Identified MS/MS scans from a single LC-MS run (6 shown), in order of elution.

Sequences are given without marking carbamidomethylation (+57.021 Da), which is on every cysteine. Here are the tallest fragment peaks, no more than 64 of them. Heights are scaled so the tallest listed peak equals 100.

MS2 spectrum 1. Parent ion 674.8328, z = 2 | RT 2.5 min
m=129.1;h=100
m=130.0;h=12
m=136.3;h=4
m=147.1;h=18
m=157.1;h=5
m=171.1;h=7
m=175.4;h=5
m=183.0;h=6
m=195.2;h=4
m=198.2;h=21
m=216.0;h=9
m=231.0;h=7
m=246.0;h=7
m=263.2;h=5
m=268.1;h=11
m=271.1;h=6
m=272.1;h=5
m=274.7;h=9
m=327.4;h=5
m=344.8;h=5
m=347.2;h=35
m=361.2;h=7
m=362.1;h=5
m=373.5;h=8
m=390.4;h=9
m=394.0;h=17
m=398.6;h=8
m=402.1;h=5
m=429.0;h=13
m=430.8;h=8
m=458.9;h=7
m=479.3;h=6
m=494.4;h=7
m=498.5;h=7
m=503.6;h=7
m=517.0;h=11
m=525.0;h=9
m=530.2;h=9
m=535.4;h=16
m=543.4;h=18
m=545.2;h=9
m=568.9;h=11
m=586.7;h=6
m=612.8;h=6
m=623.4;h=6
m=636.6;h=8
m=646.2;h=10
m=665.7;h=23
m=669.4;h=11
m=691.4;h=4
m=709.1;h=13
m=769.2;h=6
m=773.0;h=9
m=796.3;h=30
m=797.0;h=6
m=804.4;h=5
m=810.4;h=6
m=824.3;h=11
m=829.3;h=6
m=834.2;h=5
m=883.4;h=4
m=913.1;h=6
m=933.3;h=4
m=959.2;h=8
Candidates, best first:
1) KSSSYSSSSTTVK (99%)
PTMs: none
Explained intensity: 40%
Identified fragments:
129.1  y1-H2O
147.1  y1
198.2  b2-H2O
216.0  b2
246.0  y2
347.2  y3
535.4  y5
623.4  b6-NH3
665.7  parent-H2O 2+
691.4  y7-H2O
796.3  y8
883.4  b9-H2O

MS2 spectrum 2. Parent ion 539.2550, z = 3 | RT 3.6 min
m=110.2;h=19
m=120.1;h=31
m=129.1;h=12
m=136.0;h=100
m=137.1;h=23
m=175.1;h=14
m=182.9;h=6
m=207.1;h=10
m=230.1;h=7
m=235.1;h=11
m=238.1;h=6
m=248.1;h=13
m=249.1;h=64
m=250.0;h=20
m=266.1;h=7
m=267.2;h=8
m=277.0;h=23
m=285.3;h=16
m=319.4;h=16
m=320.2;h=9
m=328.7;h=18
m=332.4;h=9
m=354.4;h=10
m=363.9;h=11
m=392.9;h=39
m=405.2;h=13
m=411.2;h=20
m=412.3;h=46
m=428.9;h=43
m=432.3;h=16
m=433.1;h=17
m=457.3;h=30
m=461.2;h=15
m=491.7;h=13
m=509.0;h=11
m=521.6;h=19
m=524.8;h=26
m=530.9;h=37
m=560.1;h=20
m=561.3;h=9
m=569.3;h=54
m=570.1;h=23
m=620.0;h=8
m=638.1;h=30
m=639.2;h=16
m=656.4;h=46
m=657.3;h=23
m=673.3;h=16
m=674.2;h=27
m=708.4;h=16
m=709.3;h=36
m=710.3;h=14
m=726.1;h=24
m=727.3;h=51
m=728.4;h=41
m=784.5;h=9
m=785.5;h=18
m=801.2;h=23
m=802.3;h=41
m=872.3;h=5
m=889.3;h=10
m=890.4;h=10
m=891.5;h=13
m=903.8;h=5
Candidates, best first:
1) QHYPEAYASPSHTK (99%)
PTMs: none
Explained intensity: 33%
Identified fragments:
110.2  imm H
129.1  y1-H2O
136.0  imm Y
230.1  y2-H2O
238.1  a2
248.1  y2
266.1  b2
285.3  y5 2+
411.2  b3-H2O
457.3  b12 3+
569.3  y5
656.4  y6
657.3  y6 13C
708.4  b6-H2O
726.1  b6 or b13-H2O 2+
727.3  y7
889.3  b7

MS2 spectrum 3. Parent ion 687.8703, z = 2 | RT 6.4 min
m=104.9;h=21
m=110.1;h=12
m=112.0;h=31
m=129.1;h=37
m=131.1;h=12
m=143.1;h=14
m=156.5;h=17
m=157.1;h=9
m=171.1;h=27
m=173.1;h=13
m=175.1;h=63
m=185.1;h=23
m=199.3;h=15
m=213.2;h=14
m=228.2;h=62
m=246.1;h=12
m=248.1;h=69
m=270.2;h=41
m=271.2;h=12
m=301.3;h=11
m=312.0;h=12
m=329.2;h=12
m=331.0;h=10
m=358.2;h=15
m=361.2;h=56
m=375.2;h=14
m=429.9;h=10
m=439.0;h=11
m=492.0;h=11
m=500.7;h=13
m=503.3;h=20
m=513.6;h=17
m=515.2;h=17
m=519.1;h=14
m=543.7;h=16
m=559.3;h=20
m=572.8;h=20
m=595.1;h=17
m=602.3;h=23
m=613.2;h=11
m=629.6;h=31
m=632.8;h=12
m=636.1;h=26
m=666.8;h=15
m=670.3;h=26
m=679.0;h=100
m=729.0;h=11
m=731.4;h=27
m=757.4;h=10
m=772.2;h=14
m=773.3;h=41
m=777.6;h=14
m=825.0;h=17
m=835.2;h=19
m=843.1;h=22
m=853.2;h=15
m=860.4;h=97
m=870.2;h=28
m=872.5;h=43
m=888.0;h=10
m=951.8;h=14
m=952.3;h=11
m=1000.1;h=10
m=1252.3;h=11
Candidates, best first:
1) SSALREEVQSLR (99%)
PTMs: none
Explained intensity: 39%
Identified fragments:
157.1  b2-H2O or y1-H2O
175.1  y1
228.2  b3-H2O
246.1  b3
270.2  y2-H2O
358.2  y3-NH3
375.2  y3
503.3  y4
515.2  b5
602.3  y5
679.0  parent-H2O 2+
731.4  y6
773.3  b7
860.4  y7
872.5  b8

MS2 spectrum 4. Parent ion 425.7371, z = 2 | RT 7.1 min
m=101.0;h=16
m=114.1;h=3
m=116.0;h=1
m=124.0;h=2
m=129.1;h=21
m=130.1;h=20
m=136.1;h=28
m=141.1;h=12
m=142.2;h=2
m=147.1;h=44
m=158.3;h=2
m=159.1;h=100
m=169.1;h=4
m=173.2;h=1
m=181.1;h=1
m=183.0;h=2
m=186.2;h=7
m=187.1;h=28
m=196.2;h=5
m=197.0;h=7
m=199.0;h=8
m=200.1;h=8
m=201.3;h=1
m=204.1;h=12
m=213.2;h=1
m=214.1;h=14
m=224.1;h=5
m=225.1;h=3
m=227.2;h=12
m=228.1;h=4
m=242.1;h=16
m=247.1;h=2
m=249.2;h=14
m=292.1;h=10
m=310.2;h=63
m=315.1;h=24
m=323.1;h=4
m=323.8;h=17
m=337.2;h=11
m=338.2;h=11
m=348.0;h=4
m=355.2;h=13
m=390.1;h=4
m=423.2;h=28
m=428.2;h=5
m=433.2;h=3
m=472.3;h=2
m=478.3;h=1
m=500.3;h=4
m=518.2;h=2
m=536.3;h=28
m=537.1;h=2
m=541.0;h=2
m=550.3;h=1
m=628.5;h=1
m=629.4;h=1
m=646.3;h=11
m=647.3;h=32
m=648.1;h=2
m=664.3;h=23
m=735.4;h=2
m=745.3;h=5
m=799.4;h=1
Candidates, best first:
1) DAQILYK (99%)
PTMs: none
Explained intensity: 63%
Identified fragments:
129.1  y1-H2O
136.1  imm Y
147.1  y1
159.1  a2
169.1  b2-H2O
187.1  b2
292.1  y2-H2O
310.2  y2
315.1  b3
423.2  y3
428.2  b4
536.3  y4
537.1  y4 13C
646.3  y5-H2O
647.3  y5-NH3
664.3  y5
735.4  y6

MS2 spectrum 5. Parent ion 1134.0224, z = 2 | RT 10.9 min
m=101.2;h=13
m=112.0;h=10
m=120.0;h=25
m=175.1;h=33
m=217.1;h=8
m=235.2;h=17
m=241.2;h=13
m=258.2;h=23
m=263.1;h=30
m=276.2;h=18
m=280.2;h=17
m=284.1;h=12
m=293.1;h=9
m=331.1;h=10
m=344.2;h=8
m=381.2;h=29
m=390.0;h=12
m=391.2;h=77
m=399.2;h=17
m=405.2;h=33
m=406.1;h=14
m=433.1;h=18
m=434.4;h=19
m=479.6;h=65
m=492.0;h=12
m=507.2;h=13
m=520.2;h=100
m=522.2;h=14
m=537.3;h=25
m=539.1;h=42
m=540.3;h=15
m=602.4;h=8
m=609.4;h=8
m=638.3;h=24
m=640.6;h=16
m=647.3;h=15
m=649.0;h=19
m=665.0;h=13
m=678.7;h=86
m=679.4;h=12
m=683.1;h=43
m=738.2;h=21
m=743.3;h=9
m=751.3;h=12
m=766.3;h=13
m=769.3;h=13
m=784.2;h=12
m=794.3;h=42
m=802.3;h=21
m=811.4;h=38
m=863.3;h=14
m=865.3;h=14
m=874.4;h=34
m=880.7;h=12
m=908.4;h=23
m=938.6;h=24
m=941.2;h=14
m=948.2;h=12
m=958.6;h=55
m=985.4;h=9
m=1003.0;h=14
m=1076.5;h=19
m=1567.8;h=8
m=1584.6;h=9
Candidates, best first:
1) DFQEYVEPGEDFPASPQRR (99%)
PTMs: none
Explained intensity: 43%
Identified fragments:
120.0  imm F
175.1  y1
235.2  a2
263.1  b2
331.1  y2
391.2  b3
520.2  b4
537.3  y9 2+
678.7  y12 2+
683.1  b5
743.3  y13 2+
811.4  y7
874.4  y15 2+
958.6  y8
1003.0  y17 2+
1076.5  y18 2+
1567.8  y14-NH3

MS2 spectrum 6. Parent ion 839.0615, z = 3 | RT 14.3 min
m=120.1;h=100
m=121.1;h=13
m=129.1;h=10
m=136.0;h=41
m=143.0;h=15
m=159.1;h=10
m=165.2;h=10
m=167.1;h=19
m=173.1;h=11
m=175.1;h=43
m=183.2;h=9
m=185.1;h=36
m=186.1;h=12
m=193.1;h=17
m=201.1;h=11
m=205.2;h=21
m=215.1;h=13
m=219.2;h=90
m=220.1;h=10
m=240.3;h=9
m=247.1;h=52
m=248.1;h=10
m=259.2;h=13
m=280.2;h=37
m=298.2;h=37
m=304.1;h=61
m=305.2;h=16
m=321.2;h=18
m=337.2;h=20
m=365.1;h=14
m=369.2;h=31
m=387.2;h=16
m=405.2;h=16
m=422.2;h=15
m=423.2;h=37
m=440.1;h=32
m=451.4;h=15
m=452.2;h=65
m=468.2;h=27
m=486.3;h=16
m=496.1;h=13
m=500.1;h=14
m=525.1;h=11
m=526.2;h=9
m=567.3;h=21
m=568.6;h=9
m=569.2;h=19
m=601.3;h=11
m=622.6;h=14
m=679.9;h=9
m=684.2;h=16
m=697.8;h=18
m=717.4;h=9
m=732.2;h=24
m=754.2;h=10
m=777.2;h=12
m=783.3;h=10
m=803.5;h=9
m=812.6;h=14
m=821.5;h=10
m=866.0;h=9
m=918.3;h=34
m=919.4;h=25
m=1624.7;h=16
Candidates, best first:
1) VFGAGYPSLATMTVSDWYEQHR (90%)
PTMs: none
Explained intensity: 47%
Identified fragments:
120.1  imm F
136.0  imm Y
159.1  imm W
175.1  y1
219.2  a2
247.1  b2
298.2  b6 2+
304.1  b3
422.2  y3-H2O
423.2  y3-NH3
440.1  y3
569.2  y4
717.4  y11-H2O 2+
732.2  y5
777.2  y12 2+
812.6  y13 2+
918.3  y6
919.4  y6 13C

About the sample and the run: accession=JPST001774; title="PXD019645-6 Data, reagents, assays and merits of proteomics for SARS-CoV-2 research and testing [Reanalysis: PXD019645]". The data also support Vero E6 genome annotation and spectral libraries for DIA and PRM assays of viral proteins. Cell line lysates digested to peptides, analysed on an Orbitrap Fusion Lumos; includes stable isotope labelled and PRM assays; these runs are reprocessed search results. Proteolysis was carried out with trypsin. Tandem mass spectra were obtained on Orbitrap Fusion Lumos. Fragment masses are of low resolution, good to about 0.5 m/z.